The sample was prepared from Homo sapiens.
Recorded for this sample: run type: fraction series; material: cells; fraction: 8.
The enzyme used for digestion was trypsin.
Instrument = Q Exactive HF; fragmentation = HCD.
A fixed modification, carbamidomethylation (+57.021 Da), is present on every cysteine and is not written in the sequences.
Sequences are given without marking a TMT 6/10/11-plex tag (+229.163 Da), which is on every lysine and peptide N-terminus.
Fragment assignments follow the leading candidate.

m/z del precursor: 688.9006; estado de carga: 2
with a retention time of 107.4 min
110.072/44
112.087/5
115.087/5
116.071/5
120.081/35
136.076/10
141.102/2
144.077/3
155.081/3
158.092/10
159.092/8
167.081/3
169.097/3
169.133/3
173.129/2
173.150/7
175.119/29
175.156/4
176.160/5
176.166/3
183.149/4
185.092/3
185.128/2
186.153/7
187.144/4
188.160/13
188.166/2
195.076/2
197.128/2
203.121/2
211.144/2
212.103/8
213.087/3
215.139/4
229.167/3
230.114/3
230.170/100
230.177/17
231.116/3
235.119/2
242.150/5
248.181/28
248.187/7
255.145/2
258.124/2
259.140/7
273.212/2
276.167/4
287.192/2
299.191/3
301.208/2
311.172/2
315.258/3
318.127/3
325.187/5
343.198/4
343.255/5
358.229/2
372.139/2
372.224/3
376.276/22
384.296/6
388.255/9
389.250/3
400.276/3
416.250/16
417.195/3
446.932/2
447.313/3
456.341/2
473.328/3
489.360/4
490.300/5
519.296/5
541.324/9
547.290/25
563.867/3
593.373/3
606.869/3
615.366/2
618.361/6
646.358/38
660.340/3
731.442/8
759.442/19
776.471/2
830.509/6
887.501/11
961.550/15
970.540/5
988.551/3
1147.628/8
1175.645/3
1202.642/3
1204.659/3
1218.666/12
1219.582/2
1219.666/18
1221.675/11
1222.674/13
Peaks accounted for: {"y(1) +R": 175.12, "y(2) +T": 276.17, "y(3) +L": 389.25, "y(4) +T": 490.30, "y(5) +Q": 618.36, "y(6) +I": 731.44, "y(7) +V": 830.51, "y(8) +M": 961.55, "b(1) +W": 416.25, "b(2) +M": 547.29, "b(3) +V": 646.36, "b(4) +I": 759.44, "b(5) +Q": 887.50, "b(6) +T": 988.55, "y(1)-NH3": 158.09, "y(2)-NH3": 259.14, "y(3)-NH3": 372.22, "b(6)-H2O": 970.54, "a(1)": 388.26, "a(2)": 519.30, "internal IQT-H2O": 325.19, "internal IQT": 343.20, "R-NH3 immonium": 112.09, "W immonium": 159.09, "whole tag": 230.17}
Assignment: WMVIQTLTR
Confidence: 0.99
Calculated monoisotopic mass: 1375.7849 Da | Explained intensity: 44% | Backbone bonds with an ion: 8 of 8 | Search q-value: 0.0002 | Residues whose order the peaks leave open: none